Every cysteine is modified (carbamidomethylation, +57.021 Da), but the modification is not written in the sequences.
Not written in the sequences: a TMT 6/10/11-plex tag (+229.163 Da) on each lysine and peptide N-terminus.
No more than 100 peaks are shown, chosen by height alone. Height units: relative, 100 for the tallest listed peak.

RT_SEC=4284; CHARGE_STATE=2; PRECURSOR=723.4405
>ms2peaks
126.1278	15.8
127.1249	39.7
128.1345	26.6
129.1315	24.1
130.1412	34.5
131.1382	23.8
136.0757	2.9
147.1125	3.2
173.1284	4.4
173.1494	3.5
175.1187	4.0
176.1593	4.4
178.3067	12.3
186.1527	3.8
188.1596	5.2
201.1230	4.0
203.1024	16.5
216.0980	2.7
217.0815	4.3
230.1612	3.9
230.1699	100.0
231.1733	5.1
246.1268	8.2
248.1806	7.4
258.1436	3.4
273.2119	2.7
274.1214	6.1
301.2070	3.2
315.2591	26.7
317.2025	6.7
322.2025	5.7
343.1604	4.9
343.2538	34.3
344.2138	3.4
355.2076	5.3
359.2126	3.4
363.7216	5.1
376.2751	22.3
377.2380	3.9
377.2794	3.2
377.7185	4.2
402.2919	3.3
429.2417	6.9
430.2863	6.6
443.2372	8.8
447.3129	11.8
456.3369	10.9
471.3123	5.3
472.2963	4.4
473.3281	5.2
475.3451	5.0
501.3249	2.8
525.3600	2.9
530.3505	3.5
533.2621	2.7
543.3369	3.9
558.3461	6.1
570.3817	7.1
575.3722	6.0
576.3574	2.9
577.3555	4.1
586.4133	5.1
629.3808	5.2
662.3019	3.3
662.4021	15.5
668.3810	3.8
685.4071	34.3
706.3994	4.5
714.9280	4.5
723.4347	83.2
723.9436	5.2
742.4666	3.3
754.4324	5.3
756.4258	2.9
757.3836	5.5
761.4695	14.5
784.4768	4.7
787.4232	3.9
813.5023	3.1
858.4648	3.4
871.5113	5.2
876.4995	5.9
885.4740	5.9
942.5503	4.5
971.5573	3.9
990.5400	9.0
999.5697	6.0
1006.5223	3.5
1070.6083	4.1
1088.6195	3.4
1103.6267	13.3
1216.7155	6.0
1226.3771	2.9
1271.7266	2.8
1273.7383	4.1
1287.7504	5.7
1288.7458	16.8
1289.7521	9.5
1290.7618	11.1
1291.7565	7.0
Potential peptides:
1. ILNDVSQAK - 99%
Mods: only the fixed ones
Theoretical neutral mass: 1444.8655 Da
From protein: Peroxisomal carnitine O-octanoyltransferase (Crot, Q9DC50)
Protein's organism: Mus musculus
Fragment matches: {"126.1278": "reporter", "127.1249": "reporter", "128.1345": "reporter", "129.1315": "reporter", "130.1412": "reporter", "131.1382": "reporter", "230.1699": "cleaved tag", "231.1733": "cleaved tag+i", "315.2591": "a(1)", "343.1604": "int(LND)", "343.2538": "b(1)", "376.2751": "y(1)", "377.2794": "y(1)+i", "430.2863": "y(2)-17", "447.3129": "y(2)", "456.3369": "b(2)", "558.3461": "y(3)-17", "570.3817": "b(3)", "575.3722": "y(3)", "662.4021": "y(4)", "668.3810": "b(4)-17", "685.4071": "b(4)", "714.9280": "prec-17^2", "761.4695": "y(5)", "784.4768": "b(5)", "871.5113": "b(6)", "876.4995": "y(6)", "990.5400": "y(7)", "999.5697": "b(7)", "1070.6083": "b(8)", "1103.6267": "y(8)"}

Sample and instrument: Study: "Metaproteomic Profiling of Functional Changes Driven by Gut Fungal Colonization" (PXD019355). Origin (species): Mus musculus. Gnotobiotic mice were colonized with a bacterial consortium, a fungal consortium, both, or kept germ-free to study how gut fungi change the host proteome. Jejunal tissue was analysed with TMT 6-plex labelling, with several samples mixed in each run. The sample: material: jejunal tissue. Peptides were produced with trypsin as the protease. Fragmentation: HCD; instrument: Orbitrap Fusion Lumos.